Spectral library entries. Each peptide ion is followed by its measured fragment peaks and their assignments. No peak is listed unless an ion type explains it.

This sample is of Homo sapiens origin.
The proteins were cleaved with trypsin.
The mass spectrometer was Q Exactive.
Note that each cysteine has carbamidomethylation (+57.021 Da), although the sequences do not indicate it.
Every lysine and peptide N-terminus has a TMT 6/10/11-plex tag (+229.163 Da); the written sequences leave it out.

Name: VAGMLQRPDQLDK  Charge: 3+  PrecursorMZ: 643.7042
'112.087','4' immonium R-17
'230.170','100' tag ion
'301.244','6' a1
'329.239','6' b1
'376.276','13' y1
'400.275','3' b2
'457.297','7' b3
'491.302','4' y2
'560.341','4' a4
'588.337','10' b4
'604.386','3' y3
'701.421','5' b5
'732.445','5' y4
'777.417','5' b12^2+
'829.476','4' b6
'944.523','6' y6
'1197.661','9' b9
'1600.862','2' y12
Assignment confidence: very strong

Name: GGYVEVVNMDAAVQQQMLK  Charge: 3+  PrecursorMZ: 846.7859
'230.170','50' tag ion
'376.276','69' y1
'471.353','10' y2-18
'489.360','39' y2
'507.278','19' b3
'606.345','21' b4
'620.401','20' y3
'707.393','16' a5
'735.387','100' b5
'748.460','15' y4
'834.456','89' b6
'933.528','31' b7
'1047.570','17' b8
Assignment confidence: very strong

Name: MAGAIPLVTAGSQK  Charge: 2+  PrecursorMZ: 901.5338
'183.149','13' int(IP-28)
'211.144','20' int(IP)
'230.170','95' tag ion
'310.213','7' int(PLV)
'333.216','21' a1
'361.211','36' b1
'376.276','18' y1
'404.253','9' a2
'411.261','4' int(PLVT)
'432.249','22' b2
'461.275','5' a3
'489.270','86' b3
'504.335','9' y2
'532.312','57' a4
'560.307','100' b4
'591.367','9' y3
'645.396','18' a5
'648.388','15' y4
'673.391','38' b5
'719.426','11' y5
'820.472','16' y6
'855.535','3' a7
'883.528','7' b7
'919.541','6' y7
'1032.619','2' y8
'1129.677','15' y9
Assignment confidence: very strong